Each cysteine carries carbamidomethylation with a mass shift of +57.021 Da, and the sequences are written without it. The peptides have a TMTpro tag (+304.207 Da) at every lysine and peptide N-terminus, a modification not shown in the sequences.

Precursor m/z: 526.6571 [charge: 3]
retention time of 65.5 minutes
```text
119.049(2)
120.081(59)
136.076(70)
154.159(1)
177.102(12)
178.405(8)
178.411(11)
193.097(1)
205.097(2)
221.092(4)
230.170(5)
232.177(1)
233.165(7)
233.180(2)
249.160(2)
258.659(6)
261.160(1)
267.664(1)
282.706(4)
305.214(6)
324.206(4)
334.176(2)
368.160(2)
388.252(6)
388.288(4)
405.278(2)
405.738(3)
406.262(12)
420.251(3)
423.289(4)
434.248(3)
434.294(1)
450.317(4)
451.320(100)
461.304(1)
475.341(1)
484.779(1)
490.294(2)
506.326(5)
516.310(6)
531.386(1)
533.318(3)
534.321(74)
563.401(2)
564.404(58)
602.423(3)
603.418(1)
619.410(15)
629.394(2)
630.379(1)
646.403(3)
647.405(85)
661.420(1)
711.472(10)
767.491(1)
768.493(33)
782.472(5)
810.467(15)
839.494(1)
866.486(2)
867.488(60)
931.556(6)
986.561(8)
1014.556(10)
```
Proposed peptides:
1. TQLYGFLK (99%)
Formula: C63[13C]14H122N12[15N]4O18
Matched intensity: 88%
Backbone bonds with an ion: 7 of 7
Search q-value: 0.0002
Protein: GRIP and coiled-coil domain-containing protein 2 (GCC2, Q8IWJ2)
Location: 757-764
Protein's organism: Homo sapiens
Ion assignments: immonium F (120.08), immonium Y (136.08), internal-GF-CO (177.10), internal-YG-CO (193.10), internal-GF (205.10), internal-YG (221.09), internal-FL-CO (233.17), internal-FL (261.16), y(2)²⁺ (282.71), intact tag (305.21), internal-LYG (334.18), internal-YGF (368.16), b(1) (406.26), y(1)-NH3 (434.29), y(1) (451.32), a(2) (506.33), b(2)-H2O (516.31), b(2) (534.32), y(2) (564.40), a(3) (619.41), b(3)-H2O (629.39), b(3)-NH3 (630.38), b(3) (647.41), y(3) (711.47), y(4) (768.49), a(4) (782.47), b(4) (810.47), a(5) (839.49), b(5) (867.49), y(5) (931.56), a(6) (986.56), b(6) (1014.56)

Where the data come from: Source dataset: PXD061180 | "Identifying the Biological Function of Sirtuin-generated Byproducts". Sampled organism(s): Homo sapiens. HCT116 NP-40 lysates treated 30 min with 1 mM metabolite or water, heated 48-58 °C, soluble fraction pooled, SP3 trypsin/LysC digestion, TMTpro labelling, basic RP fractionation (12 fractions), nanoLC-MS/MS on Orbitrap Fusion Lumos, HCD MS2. Sample details: strain: HCT116; material: cell lysate; extract: soluble fraction after 48-58 °C heat gradient; multiplexed treatments: water control, O-acetyl-ADP-ribose, ADP-ribose, nicotinamide, NAD, AMP (1 mM each). Protease for the digest: trypsin. How were the spectra acquired? On Orbitrap Fusion Lumos, using HCD.